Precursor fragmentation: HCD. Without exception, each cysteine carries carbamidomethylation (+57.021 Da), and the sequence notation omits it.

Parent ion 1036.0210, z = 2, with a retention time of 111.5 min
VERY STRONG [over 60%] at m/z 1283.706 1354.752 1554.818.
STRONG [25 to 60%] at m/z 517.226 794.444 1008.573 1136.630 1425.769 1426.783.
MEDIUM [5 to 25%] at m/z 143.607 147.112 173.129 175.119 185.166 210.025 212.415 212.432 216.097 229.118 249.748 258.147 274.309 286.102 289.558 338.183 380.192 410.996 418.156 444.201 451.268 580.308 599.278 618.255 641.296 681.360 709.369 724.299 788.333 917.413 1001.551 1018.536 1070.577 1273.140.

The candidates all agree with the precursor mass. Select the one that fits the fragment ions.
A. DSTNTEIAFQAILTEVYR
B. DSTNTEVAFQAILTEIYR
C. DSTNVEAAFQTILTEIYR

Option: C; peptide: DSTNVEAAFQTILTEIYR. For the b and y ions, the match counts are 3 for A, 7 for B and 15 for C.

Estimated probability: 99%
Ions assigned: 1554.82 (y_13), 1283.71 (y_10), 1354.75 (y_11), 1426.78 (y_12 13C), 1425.77 (y_12), 1136.63 (y_9), 794.44 (y_6), 1008.57 (y_8), 517.23 (b_5), 681.36 (y_5), 418.16 (b_4), 451.27 (y_3), 338.18 (y_2), 917.41 (b_9-H2O), 229.12 (int VE), 175.12 (y_1), 580.31 (y_4), 788.33 (b_8), 286.10 (b_3-H2O), 216.10 (int TN)